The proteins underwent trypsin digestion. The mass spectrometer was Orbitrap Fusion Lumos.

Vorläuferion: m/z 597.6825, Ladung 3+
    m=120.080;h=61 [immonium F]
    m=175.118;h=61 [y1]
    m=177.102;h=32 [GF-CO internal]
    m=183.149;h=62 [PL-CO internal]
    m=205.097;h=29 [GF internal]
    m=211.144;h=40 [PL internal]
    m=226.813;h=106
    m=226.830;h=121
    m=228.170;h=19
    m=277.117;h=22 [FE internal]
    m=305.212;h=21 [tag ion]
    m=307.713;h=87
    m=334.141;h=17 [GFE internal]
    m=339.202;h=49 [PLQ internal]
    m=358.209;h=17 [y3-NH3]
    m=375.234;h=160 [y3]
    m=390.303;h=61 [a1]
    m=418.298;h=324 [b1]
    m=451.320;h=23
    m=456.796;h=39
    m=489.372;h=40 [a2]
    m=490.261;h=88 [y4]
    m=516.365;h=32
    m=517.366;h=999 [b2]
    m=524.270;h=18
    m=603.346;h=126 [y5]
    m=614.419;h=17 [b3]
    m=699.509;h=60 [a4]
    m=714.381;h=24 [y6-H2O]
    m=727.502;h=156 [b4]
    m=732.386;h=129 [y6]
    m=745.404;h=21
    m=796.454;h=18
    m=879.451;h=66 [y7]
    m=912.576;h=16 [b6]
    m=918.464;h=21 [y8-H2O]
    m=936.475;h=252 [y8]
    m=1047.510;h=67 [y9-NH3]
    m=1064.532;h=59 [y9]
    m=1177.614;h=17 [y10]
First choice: (tmtpro)-LVPLQGFELDSLR
Probability correct: 99%
Alternative assignments: -
PTMs: a TMTpro tag on the N-terminus
Molecular formula: C76[13C]7H136N18[15N]2O23
Theoretical neutral mass: 1790.0263 Da
Precursor mass error: -0.3 ppm
Share of listed intensity explained: 86%